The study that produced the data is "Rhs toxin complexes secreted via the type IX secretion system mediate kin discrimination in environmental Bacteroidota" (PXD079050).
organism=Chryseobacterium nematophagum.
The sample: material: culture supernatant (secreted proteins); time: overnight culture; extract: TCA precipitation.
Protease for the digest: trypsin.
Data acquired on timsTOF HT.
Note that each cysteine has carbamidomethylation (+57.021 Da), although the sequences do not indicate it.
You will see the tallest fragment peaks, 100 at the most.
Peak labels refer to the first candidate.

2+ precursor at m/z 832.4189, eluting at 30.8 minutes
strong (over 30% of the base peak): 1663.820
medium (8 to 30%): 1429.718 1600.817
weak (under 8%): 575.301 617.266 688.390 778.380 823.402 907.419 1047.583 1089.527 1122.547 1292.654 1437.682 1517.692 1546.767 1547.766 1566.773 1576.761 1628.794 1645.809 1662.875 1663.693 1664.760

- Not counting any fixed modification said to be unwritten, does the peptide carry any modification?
  Nope.

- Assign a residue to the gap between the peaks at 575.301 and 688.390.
  Difference 113.089, in line with leucine or isoleucine (L/I) (residue mass 113.084).

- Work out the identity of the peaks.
  1663.820 is p; 1429.718 is y13; 1566.773 is y14; 575.301 is y5; 823.402 is p-H2O++; 617.266 is b6; 1089.527 is b10; 688.390 is y6; 1047.583 is y9; 1292.654 is y12; 1517.692 is b14

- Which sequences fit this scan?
  PHHGGMPYVLPTETK
Estimated confidence: 99%

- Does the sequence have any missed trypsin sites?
  No, none.

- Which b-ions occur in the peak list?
  b6, b10 and b14.